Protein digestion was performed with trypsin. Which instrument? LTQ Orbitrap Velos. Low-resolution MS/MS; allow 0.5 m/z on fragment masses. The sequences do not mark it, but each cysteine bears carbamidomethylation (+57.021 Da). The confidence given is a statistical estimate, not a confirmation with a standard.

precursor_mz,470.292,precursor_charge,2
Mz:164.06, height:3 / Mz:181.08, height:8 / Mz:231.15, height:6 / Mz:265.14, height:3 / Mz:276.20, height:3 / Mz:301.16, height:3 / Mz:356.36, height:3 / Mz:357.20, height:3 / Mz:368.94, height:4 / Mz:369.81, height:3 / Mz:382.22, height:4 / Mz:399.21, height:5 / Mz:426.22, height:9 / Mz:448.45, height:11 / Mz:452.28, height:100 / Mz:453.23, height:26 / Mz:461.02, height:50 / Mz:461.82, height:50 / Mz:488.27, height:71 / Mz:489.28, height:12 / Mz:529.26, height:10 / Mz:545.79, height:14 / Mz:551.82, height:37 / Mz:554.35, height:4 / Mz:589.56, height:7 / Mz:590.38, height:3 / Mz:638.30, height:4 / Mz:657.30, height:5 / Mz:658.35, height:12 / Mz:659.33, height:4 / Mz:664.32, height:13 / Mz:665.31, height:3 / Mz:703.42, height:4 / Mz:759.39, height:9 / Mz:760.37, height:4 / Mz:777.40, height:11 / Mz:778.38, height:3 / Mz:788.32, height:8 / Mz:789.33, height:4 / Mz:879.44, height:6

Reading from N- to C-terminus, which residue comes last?
The residue is arginine (R).

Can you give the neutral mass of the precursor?
Neutral mass = 2 × (m/z − 1.00728) = 938.569 Da.

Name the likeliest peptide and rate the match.
R(+6)LPDGLTR(+6) - 99%

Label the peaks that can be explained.
181.08 [y1]; 452.28 [y4]; 664.32 [y6]; 777.40 [y7]; 276.20 [b2]; 488.27 [b4]; 658.35 [b6]; 759.39 [b7]; 164.06 [y1-NH3]; 265.14 [y2-NH3]; 461.02 [prec-H2O²⁺]; 453.23 [y4 isotope]; 489.28 [b4 isotope]; 659.33 [b6 isotope]; 665.31 [y6 isotope]; 778.38 [y7 isotope]

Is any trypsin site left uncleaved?
No.

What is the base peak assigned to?
m/z 452.28 is y4: the last 4 residues (GLTR), charge 1+.

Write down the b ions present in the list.
b2, b4, b6 and b7.